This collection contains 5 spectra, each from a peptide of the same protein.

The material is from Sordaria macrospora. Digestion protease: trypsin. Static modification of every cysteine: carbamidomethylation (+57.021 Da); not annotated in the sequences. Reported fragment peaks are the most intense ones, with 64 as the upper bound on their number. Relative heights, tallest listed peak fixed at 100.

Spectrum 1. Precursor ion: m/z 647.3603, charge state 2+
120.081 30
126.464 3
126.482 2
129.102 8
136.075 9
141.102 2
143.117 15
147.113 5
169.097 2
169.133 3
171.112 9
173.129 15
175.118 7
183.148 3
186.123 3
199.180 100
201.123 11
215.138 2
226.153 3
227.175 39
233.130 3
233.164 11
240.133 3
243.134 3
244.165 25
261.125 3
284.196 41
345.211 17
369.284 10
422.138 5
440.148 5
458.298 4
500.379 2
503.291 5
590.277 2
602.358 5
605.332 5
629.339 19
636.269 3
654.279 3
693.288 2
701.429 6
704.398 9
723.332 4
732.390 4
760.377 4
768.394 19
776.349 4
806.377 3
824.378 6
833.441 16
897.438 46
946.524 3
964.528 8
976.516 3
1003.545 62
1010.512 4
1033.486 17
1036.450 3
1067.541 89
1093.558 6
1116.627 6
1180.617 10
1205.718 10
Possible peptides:
#1 ILGIEYM[Oxidation]ITPK: firm, 99%
Assignments:
120.081 30 ?
126.464 3 ?
126.482 2 ?
129.102 8 y1-H2O
136.075 9 immonium Y
141.102 2 ?
143.117 15 LG-CO internal
147.113 5 y1
169.097 2 ?
169.133 3 ?
171.112 9 LG internal
173.129 15 ?
175.118 7 ?
183.148 3 ?
186.123 3 ?
199.180 100 a2
201.123 11 ?
215.138 2 IT internal
226.153 3 y2-H2O
227.175 39 b2
233.130 3 M[Oxidation]I-CO internal
233.164 11 ?
240.133 3 ?
243.134 3 IE internal
244.165 25 y2
261.125 3 M[Oxidation]I internal
284.196 41 b3
345.211 17 y3
369.284 10 ?
422.138 5 EYM[Oxidation]-H2O internal
440.148 5 EYM[Oxidation] internal
458.298 4 y4
500.379 2 ?
503.291 5 ?
590.277 2 ?
602.358 5 ?
605.332 5 y5
629.339 19 ?
636.269 3 ?
654.279 3 ?
693.288 2 ?
701.429 6 ?
704.398 9 y6-CH4SO
723.332 4 ?
732.390 4 ?
760.377 4 ?
768.394 19 y6
776.349 4 ?
806.377 3 ?
824.378 6 ?
833.441 16 y7-CH4SO
897.438 46 y7
946.524 3 y8-CH4SO
964.528 8 ?
976.516 3 ?
1003.545 62 y9-CH4SO
1010.512 4 y8
1033.486 17 ?
1036.450 3 ?
1067.541 89 y9
1093.558 6 ?
1116.627 6 y10-CH4SO
1180.617 10 y10
1205.718 10 ?

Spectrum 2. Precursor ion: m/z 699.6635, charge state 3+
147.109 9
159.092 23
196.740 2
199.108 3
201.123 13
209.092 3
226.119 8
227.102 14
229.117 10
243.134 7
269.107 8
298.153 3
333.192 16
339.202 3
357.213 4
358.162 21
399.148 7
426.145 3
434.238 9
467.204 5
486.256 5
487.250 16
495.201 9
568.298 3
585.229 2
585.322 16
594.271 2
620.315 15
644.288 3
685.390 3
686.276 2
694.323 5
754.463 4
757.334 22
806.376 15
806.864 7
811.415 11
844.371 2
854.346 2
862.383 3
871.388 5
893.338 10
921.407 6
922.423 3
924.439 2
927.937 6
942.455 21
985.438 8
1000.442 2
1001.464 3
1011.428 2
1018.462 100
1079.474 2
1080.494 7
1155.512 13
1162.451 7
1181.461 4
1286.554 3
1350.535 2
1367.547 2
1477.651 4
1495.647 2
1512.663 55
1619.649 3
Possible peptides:
#1 KDIEVPEMHPDADWTWK: firm, 99%
Assignments:
147.109 9 ?
159.092 23 immonium W
196.740 2 ?
199.108 3 ?
201.123 13 DI-CO internal
209.092 3 ?
226.119 8 b2-H2O
227.102 14 b2-NH3
229.117 10 DI internal
243.134 7 IE internal
269.107 8 MH internal
298.153 3 ?
333.192 16 y2
339.202 3 b3-H2O
357.213 4 b3
358.162 21 DIE internal
399.148 7 PDAD internal
426.145 3 ?
434.238 9 y3
467.204 5 ?
486.256 5 b4
487.250 16 ?
495.201 9 PEMH internal
568.298 3 b5-NH3
585.229 2 PDADW internal
585.322 16 b5
594.271 2 ?
620.315 15 y4
644.288 3 ?
685.390 3 ?
686.276 2 PDADWT internal
694.323 5 ?
754.463 4 ?
757.334 22 ?
806.376 15 y6
806.864 7 ?
811.415 11 b7
844.371 2 ?
854.346 2 ?
862.383 3 y14-NH3 2+
871.388 5 ?
893.338 10 ?
921.407 6 y7
922.423 3 ?
924.439 2 b8-H2O
927.937 6 ?
942.455 21 b8
985.438 8 ?
1000.442 2 y8-H2O
1001.464 3 ?
1011.428 2 ?
1018.462 100 y8
1079.474 2 ?
1080.494 7 ?
1155.512 13 y9
1162.451 7 ?
1181.461 4 ?
1286.554 3 y10
1350.535 2 ?
1367.547 2 ?
1477.651 4 b13
1495.647 2 y12-NH3
1512.663 55 y12
1619.649 3 ?

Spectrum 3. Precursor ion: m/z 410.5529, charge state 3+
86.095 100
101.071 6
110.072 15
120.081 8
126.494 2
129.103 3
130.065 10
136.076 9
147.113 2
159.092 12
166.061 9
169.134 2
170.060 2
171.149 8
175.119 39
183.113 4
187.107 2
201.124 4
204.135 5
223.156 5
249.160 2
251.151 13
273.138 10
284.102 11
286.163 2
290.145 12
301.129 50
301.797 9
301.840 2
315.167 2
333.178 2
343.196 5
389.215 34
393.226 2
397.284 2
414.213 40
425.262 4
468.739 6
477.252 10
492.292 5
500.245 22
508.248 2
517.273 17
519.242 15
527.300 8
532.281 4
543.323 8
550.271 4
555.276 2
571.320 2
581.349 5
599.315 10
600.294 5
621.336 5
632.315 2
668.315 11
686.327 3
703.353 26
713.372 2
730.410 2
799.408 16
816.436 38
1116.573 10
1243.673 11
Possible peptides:
#1 IYHLWQVDR: firm, 99%
Assignments:
86.095 100 immonium L/I
101.071 6 immonium Q
110.072 15 immonium H
120.081 8 ?
126.494 2 ?
129.103 3 ?
130.065 10 ?
136.076 9 immonium Y
147.113 2 ?
159.092 12 immonium W
166.061 9 ?
169.134 2 ?
170.060 2 ?
171.149 8 ?
175.119 39 y1
183.113 4 ?
187.107 2 ?
201.124 4 ?
204.135 5 ?
223.156 5 HL-CO internal
249.160 2 a2
251.151 13 HL internal
273.138 10 ?
284.102 11 ?
286.163 2 ?
290.145 12 y2
301.129 50 YH internal
301.797 9 ?
301.840 2 ?
315.167 2 ?
333.178 2 ?
343.196 5 ?
389.215 34 y3
393.226 2 ?
397.284 2 ?
414.213 40 b3
425.262 4 ?
468.739 6 y7-NH3 2+
477.252 10 y7 2+
492.292 5 ?
500.245 22 y4-NH3
508.248 2 ?
517.273 17 y4
519.242 15 ?
527.300 8 b4
532.281 4 ?
543.323 8 ?
550.271 4 y8-NH3 2+
555.276 2 ?
571.320 2 ?
581.349 5 ?
599.315 10 ?
600.294 5 YHLW internal
621.336 5 ?
632.315 2 ?
668.315 11 ?
686.327 3 y5-NH3
703.353 26 y5
713.372 2 b5
730.410 2 ?
799.408 16 y6-NH3
816.436 38 y6
1116.573 10 ?
1243.673 11 ?

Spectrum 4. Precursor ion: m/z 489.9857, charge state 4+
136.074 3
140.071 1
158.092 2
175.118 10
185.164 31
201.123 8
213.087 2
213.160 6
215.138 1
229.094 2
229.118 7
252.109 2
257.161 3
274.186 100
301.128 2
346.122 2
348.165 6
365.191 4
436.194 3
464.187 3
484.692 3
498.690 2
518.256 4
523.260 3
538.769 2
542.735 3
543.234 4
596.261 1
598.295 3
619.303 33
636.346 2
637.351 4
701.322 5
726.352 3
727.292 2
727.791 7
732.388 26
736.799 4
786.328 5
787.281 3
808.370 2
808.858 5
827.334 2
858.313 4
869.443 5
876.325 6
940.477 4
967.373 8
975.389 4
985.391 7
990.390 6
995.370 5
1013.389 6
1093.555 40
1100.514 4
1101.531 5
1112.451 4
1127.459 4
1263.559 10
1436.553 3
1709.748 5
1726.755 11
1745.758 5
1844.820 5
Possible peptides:
#1 IVETNHYCAHLTEDVR: firm, 99%
Assignments:
136.074 3 immonium Y
140.071 1 ?
158.092 2 y1-NH3
175.118 10 y1
185.164 31 a2
201.123 8 VE-CO internal
213.087 2 ?
213.160 6 b2
215.138 1 LT internal
229.094 2 ?
229.118 7 VE internal
252.109 2 NH internal
257.161 3 y2-NH3
274.186 100 y2
301.128 2 HY internal
346.122 2 TED internal
348.165 6 ?
365.191 4 ?
436.194 3 ?
464.187 3 ?
484.692 3 ?
498.690 2 ?
518.256 4 y4
523.260 3 ?
538.769 2 ?
542.735 3 ?
543.234 4 ?
596.261 1 ?
598.295 3 ?
619.303 33 y5
636.346 2 ?
637.351 4 ?
701.322 5 ?
726.352 3 ?
727.292 2 ?
727.791 7 ?
732.388 26 y6
736.799 4 ?
786.328 5 ?
787.281 3 ?
808.370 2 y13 2+
808.858 5 ?
827.334 2 ?
858.313 4 ?
869.443 5 y7
876.325 6 ?
940.477 4 y8
967.373 8 ?
975.389 4 ?
985.391 7 ?
990.390 6 ?
995.370 5 ?
1013.389 6 ?
1093.555 40 ?
1100.514 4 y9
1101.531 5 ?
1112.451 4 ?
1127.459 4 ?
1263.559 10 ?
1436.553 3 ?
1709.748 5 ?
1726.755 11 y14-H2O
1745.758 5 ?
1844.820 5 ?

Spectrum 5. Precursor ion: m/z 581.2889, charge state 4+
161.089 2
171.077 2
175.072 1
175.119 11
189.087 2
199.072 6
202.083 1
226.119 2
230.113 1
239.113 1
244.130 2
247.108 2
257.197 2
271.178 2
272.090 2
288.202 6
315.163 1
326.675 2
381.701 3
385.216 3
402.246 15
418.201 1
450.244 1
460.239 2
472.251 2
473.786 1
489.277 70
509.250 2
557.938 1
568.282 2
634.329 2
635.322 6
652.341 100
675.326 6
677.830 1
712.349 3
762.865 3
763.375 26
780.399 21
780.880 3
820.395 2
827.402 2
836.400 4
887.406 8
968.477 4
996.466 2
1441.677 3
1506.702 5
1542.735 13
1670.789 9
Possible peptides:
#1 [Acetyl]-SSSDKKPDKHTTSTQYSNLR: firm, 99%
Assignments:
161.089 2 ?
171.077 2 ?
175.072 1 SS internal
175.119 11 y1
189.087 2 a2
199.072 6 b2-H2O
202.083 1 SN internal
226.119 2 ?
230.113 1 TQ internal
239.113 1 HT internal
244.130 2 DK internal
247.108 2 ?
257.197 2 KK internal
271.178 2 y2-NH3
272.090 2 ?
288.202 6 y2
315.163 1 SNL internal
326.675 2 y5 2+
381.701 3 y6-H2O 2+
385.216 3 y3-NH3
402.246 15 y3
418.201 1 ?
450.244 1 ?
460.239 2 ?
472.251 2 y4-NH3
473.786 1 ?
489.277 70 y4
509.250 2 ?
557.938 1 ?
568.282 2 ?
634.329 2 y5-H2O
635.322 6 y5-NH3
652.341 100 y5
675.326 6 b6
677.830 1 b12 2+
712.349 3 b13-H2O 2+
762.865 3 b14-H2O 2+
763.375 26 y6-NH3
780.399 21 y6
780.880 3 ?
820.395 2 ?
827.402 2 ?
836.400 4 ?
887.406 8 b8
968.477 4 y8
996.466 2 ?
1441.677 3 b13
1506.702 5 ?
1542.735 13 b14
1670.789 9 b15

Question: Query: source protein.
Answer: DUF1264-domain-containing protein (SMACR_07746, A0A8S8ZQW5).

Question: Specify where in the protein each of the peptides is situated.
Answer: SSSDKKPDKHTTSTQYSNLR (2-21), IVETNHYCAHLTEDVR (84-99), ILGIEYMITPK (113-123), IYHLWQVDR (180-188), KDIEVPEMHPDADWTWK (236-252).

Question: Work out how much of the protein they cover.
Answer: The peptides include 73 of the 259 residues of the protein (28%).